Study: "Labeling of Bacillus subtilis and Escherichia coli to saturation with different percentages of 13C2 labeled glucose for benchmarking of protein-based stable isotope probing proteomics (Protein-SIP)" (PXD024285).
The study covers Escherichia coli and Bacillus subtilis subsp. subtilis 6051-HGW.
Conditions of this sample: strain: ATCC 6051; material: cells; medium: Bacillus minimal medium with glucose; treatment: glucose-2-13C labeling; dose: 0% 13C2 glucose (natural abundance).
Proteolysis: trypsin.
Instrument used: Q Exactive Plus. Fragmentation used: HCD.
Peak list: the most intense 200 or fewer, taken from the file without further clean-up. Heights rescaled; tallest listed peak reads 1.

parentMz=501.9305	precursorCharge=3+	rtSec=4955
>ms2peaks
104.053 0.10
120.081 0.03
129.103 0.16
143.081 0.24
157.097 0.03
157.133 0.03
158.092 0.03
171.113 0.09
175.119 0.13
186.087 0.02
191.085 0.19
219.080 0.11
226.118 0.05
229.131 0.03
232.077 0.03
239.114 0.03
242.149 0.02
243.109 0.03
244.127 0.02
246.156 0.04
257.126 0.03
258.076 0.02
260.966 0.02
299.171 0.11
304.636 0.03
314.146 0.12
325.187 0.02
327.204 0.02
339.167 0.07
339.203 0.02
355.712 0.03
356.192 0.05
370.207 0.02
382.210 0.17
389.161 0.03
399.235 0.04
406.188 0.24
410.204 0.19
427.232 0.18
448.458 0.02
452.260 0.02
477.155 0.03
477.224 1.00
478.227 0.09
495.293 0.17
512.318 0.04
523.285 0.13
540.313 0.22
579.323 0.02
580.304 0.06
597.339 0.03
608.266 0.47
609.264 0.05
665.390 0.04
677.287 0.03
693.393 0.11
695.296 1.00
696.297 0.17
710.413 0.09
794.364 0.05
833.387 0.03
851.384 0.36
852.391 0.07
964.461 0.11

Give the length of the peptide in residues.
Peptide length = 15 residues.

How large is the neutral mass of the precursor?
Neutral mass: 1502.770 Da; formula: (m/z − 1.00728) × 3.

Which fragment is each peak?
175.119 → y1 +R
246.156 → y2 +A
406.188 → y3 +C[Carbamidomethyl]
477.224 → y4 +A
239.114 → y4^2
608.266 → y5 +M
304.636 → y5^2
695.296 → y6 +S
794.364 → y7 +V
851.384 → y8 +G
964.461 → y9 +L
171.113 → b2 +LG
242.149 → b3 +A
356.192 → b4 +N
427.232 → b5 +A
540.313 → b6 +I
710.413 → b8 +LG
158.092 → y1-NH3
229.131 → y2-NH3
389.161 → y3-NH3
677.287 → y6-H2O
339.167 → b4-NH3
410.204 → b5-NH3
523.285 → b6-NH3
693.393 → b8-NH3
399.235 → a5
512.318 → a6
129.103 → internal GV-CO
157.097 → internal GV
186.087 → internal AN
191.085 → internal SM-CO
219.080 → internal SM
226.118 → internal GVS-H2O
232.077 → internal AC[Carbamidomethyl]
243.109 → internal GAN
244.127 → internal GVS
257.126 → internal ANA
299.171 → internal NAI
314.146 → internal GANA
370.207 → internal ANAI
104.053 → imm. M
478.227 → y4+i
609.264 → y5+i
696.297 → y6+i
852.391 → y8+i

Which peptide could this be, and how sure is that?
{"LGANAILGVSMAC[Carbamidomethyl]AR": 0.99}

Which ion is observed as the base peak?
Peak m/z 695.296 -> y6: the last 6 residues (SMACAR), charge 1+.

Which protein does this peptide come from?
Enolase (eno, P37869, Bacillus subtilis), residues 106 to 120.

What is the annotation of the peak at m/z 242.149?
The peak at m/z 242.149 is assigned to b3, which represents the first 3 residues (LGA), charge 1+.